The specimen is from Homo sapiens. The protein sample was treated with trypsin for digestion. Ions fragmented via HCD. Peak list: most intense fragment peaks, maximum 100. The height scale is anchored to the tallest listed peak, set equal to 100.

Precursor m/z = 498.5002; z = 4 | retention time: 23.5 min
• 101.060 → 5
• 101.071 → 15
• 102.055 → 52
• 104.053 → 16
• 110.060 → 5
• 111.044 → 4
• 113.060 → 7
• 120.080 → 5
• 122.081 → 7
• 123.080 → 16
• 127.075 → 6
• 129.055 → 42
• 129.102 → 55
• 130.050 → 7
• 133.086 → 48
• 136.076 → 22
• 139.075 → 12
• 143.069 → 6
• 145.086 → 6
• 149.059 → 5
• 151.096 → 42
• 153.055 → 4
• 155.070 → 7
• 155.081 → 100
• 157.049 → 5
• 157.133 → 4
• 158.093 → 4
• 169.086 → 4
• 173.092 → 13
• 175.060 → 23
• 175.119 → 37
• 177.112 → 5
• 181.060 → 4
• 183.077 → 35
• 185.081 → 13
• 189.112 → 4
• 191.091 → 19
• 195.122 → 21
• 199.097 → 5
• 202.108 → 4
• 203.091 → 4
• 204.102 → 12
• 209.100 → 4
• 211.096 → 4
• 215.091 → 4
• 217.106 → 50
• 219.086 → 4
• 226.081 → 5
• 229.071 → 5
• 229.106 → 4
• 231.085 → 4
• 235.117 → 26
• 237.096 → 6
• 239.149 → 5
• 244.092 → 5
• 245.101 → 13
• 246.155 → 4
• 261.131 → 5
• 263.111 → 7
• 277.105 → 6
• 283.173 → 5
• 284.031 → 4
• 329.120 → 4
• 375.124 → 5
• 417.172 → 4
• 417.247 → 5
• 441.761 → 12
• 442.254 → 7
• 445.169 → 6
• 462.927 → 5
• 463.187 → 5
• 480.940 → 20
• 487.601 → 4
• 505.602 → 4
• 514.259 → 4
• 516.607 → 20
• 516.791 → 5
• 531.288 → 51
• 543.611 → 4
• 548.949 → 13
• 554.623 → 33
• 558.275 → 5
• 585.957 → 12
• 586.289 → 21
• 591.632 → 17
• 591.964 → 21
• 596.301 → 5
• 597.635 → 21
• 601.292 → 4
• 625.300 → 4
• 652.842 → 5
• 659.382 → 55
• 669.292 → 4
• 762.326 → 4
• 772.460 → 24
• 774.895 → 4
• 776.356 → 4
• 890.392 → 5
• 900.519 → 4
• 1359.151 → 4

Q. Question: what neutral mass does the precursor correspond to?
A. Using (m/z − 1.00728) × 4, the mass is 1989.972 Da.

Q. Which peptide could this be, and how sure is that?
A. EAENSRLC[Carbamidomethyl]MQIKNLER
ID confidence: 99%
Could also be: none

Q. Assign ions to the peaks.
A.
  175.119 y1
  417.247 y3
  531.288 y4
  659.382 y5
  772.460 y6
  900.519 y7
  596.301 y9^2
  652.842 y10^2
  487.601 y11^3
  516.607 y12^3
  554.623 y13^3
  597.635 y14^3
  158.093 y1-17
  514.259 y4-17
  441.761 y7-18^2
  442.254 y7-17^2
  183.077 b2-18
  669.292 b6-18
  102.055 a1
  173.092 a2
  101.071 imm(Q)
  104.053 imm(M)

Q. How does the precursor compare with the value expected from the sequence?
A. -0.4 ppm, based on a calculated m/z of 498.5004.